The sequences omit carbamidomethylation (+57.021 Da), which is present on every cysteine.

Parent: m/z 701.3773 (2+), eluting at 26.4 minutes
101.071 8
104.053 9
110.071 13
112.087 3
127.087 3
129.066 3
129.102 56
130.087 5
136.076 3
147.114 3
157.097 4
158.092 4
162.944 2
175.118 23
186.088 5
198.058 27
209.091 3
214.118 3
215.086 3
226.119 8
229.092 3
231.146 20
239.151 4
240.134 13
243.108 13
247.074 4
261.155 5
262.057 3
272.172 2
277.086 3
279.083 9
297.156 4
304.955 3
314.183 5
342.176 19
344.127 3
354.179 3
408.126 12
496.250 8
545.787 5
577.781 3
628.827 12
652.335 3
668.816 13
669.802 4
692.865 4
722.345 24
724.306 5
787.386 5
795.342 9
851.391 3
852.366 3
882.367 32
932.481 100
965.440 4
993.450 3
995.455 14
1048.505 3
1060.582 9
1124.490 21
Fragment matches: Imm-Q = 101.07, Imm-R-NH3 = 112.09, a2 = 129.10, Imm-Y = 136.08, b2 = 157.10, y1-NH3 = 158.09, y1 = 175.12, internal-GQ = 186.09, b3 = 214.12, internal-GGQ = 243.11, a4 = 314.18, b4 = 342.18, y4 = 496.25, parent-NH3^2 = 692.87, y6 = 722.35, y8 = 932.48, y9 = 1060.58
Likeliest peptide: VGGQKPIPEGYTR, probability 99%
Modifications: none | Precursor error: -0.8 ppm | Matched intensity: 48% | Cleavages seen: 7 of 12 | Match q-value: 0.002 | Protein match: Wiskott-Aldrich syndrome protein family member (DPMN_050697, A0A9D4HNB3) | Observed mass: 1400.740 Da | Order not shown by the fragments: V1-G2, P6-I7, P8-E9, G10-T12
Another precursor seems to contribute: M(+15.99)MELSANSSCTR/2 at m/z 701.79, with b2 = 279.08, b3 = 408.13, y6 = 724.31, y7 = 795.34, y8 = 882.37, y9 = 995.46, y10 = 1124.49

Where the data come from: Sampled organism(s): Dreissena polymorpha. Proteolysis was carried out with trypsin. The spectra were recorded on Q Exactive.